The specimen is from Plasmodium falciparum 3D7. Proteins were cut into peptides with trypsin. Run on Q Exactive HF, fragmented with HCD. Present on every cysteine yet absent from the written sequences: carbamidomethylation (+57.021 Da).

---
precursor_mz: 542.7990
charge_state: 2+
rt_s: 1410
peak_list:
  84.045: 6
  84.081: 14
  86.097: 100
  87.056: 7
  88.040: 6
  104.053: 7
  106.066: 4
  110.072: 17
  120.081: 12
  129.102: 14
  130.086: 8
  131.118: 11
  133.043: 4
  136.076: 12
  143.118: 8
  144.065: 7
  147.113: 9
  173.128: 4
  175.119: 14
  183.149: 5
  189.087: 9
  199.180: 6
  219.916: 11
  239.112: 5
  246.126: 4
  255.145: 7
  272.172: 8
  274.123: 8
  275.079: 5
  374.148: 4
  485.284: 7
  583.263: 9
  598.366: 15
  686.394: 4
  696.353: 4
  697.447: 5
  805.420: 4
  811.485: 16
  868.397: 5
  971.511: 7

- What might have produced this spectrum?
  ICNVLNVPR (0.99)

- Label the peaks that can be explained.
  immonium L/I = 86.097 | y7+ = 811.485 | y5+ = 598.366 | y1+ = 175.119 | b2+ = 274.123 | y2+ = 272.172 | immonium N = 87.056 | y4+ = 485.284 | y2-NH3+ = 255.145 | y8+ = 971.511 | y6+ = 697.447 | b6-H2O+ = 696.353 | immonium C(cam) = 133.043 | int. CNV = 374.148 | a2+ = 246.126

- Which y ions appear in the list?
  y1, y2, y4, y5, y6, y7 and y8.

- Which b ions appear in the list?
  b2.